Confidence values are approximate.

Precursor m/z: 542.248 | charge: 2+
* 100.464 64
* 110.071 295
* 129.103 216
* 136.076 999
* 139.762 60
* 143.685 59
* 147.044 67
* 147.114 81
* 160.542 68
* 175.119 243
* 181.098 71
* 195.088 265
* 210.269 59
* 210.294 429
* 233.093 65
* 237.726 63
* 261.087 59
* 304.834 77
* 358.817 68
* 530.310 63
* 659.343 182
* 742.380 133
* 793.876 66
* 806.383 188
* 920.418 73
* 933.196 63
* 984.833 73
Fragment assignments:
y1 +R: 175.119
y4 +QNL: 530.310
y5 +E: 659.343
y6 +M[+15.9949]: 806.383
y7 +N: 920.418
y6-64: 742.380
b2-17: 261.087
imm(Y): 136.076
First choice: YNM[+15.9949]EQNLR, very strong
Modifications: oxidation on M3
Calculated mass: 1082.4815 Da
Share of listed intensity explained: 47%
Bond coverage: 5 of 7
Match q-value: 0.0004
Species: Bacillus subtilis
Neutral mass: 1082.481 Da
Stretches of unproven order: Q5-L7

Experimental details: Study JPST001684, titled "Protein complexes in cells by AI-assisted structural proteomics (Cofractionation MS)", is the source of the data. The sample was prepared from Bacillus subtilis subsp. subtilis str. 168. Sample details: strain: 168. The sample was digested using trypsin. Analysis was carried out on Q Exactive.